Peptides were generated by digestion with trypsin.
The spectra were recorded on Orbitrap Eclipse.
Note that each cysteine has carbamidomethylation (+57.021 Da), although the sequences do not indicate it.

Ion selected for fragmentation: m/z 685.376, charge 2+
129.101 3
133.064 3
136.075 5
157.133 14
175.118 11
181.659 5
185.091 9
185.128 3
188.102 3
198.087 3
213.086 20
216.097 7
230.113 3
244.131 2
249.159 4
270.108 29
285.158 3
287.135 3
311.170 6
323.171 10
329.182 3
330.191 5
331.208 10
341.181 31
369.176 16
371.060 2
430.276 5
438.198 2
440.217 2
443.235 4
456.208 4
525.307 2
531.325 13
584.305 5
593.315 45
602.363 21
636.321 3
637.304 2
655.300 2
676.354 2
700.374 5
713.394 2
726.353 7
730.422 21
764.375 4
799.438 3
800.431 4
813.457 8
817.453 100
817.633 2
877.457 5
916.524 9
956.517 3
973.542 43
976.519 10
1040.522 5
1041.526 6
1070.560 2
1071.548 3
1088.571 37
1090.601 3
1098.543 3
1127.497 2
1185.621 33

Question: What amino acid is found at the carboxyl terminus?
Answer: Arginine (R)

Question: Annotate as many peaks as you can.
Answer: y(8)+ = 817.453 | y(12)++ = 593.315 | y(10)+ = 973.542 | y(11)+ = 1088.571 | y(12)+ = 1185.621 | int PDG = 270.108 | y(7)+ = 730.422 | y(6)+ = 602.363 | int PD = 213.086 | int PDGV = 369.176 | a(2)+ = 157.133 | y(5)+ = 531.325 | y(1)+ = 175.118 | y(3)+ = 331.208 | int PD-CO = 185.091 | y(9)+ = 916.524 | int SQ = 216.097 | y(12)-H2O++ = 584.305 | y(4)+ = 430.276 | y(8)-NH3+ = 800.431 | int PDGVS = 456.208 | int SQ-CO = 188.102 | b(2)+ = 185.128 | int SQ-H2O = 198.087 | int SQA = 287.135 | int ATVG = 329.182 | y(11)-NH3+ = 1071.548 | y(8)-H2O+ = 799.438 | y(10)-NH3+ = 956.517 | int GVS = 244.131 | y(11)-H2O+ = 1070.560 | y(7)-NH3+ = 713.394

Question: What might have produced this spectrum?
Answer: ALPDGVSQATVGVR (prob. 0.99)

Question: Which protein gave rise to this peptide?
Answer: O-succinylhomoserine sulfhydrylase (metZ, P9WGB5), residues 12 to 25.